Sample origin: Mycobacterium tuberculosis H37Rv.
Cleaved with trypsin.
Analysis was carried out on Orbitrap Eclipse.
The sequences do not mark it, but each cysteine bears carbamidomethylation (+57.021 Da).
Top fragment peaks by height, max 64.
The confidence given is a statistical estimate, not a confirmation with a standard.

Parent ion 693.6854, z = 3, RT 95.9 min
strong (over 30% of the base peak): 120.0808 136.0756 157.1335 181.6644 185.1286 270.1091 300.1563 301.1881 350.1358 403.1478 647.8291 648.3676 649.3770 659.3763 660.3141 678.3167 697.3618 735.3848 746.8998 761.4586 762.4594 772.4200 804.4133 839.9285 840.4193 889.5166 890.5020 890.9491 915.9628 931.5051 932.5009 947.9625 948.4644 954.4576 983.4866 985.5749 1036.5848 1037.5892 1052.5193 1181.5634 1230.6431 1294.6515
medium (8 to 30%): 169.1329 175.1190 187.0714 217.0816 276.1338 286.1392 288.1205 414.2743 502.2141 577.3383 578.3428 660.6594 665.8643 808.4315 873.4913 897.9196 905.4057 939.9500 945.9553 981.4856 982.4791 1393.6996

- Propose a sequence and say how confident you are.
  LADTADVVLEAFRPGTM(+15.99)EK
Confidence in the match: 0.99

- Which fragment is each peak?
  a2 at 157.13, y17++ isotope at 948.46, F immonium at 120.08, y11 at 1294.65, b2 at 185.13, y10 at 1181.56, y14++ at 804.41, y17++ at 947.96, y12++ at 697.36, y18++ at 983.49, y9 at 1052.52, y15++ at 839.93, int ADT-H2O at 270.11, y13++ at 746.90, y17-CH4SO++ at 915.96, y11-CH4SO at 1230.64, int DTAD at 403.15, y6 at 678.32, y11++ at 647.83, b3 at 300.16, int ADT at 288.12, y8 at 981.49, int ADV at 286.14
Probable co-eluting peptide: EGYFQIAYLGPK [z=2] - b2 at 187.07, y3 at 301.19, b3 at 350.14, y4 at 414.27, y5 at 577.34, y7 at 761.46, y8 at 889.52, y9 at 1036.58